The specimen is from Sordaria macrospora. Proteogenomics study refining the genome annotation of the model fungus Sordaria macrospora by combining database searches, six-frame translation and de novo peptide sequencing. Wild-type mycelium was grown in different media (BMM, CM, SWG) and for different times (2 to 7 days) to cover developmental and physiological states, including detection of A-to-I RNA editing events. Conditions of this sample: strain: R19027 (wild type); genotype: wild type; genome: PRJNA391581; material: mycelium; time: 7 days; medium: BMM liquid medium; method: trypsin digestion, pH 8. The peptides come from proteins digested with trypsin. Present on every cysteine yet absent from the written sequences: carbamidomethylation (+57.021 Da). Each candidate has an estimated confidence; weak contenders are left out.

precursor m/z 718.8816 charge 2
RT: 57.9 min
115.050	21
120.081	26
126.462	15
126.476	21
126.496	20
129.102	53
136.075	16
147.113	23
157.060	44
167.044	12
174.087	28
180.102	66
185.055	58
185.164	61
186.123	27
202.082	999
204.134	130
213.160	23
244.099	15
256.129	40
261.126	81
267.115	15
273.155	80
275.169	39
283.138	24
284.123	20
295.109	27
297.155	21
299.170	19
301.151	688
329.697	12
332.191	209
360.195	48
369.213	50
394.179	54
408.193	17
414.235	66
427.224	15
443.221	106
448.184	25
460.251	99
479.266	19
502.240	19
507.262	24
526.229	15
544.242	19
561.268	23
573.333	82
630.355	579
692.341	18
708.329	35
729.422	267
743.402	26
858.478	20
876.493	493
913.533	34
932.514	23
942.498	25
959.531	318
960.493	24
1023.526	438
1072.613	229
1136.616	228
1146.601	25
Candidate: SNVIM[Oxidation]FVGLQGAGK
Match confidence: almost certain, 99%
Modified residues: oxidation on M5
Chemical formula: C63H105N17O19S
Monoisotopic mass: 1435.7493 Da
Share of listed intensity explained: 91%
Cleavages seen: 12 of 13
Protein's organism: Sordaria macrospora
Fragment matches: 120.081 is imm. F | 129.102 is y(1)-18 | 147.113 is y(1) | 174.087 is a(2) | 185.055 is b(2)-17 | 185.164 is VI-28 internal | 186.123 is y(2)-18 | 202.082 is b(2) | 204.134 is y(2) | 213.160 is VI internal | 261.126 is IM[Oxidation] internal | 267.115 is M[Oxidation]F-28 internal | 273.155 is a(3) | 275.169 is y(3) | 283.138 is b(3)-18 | 284.123 is b(3)-17 | 295.109 is M[Oxidation]F internal | 299.170 is GLQ internal | 301.151 is b(3) | 332.191 is y(4) | 360.195 is VIM[Oxidation] internal | 394.179 is M[Oxidation]FV internal | 408.193 is IM[Oxidation]F internal | 414.235 is b(4) | 443.221 is y(5)-17 | 460.251 is y(5) | 507.262 is VIM[Oxidation]F internal | 544.242 is b(5)-17 | 561.268 is b(5) | 573.333 is y(6) | 630.355 is y(7) | 708.329 is b(6) | 729.422 is y(8) | 743.402 is b(7)-64 | 876.493 is y(9) | 959.531 is y(10)-64 | 960.493 is b(9)-17 | 1023.526 is y(10) | 1072.613 is y(11)-64 | 1136.616 is y(11)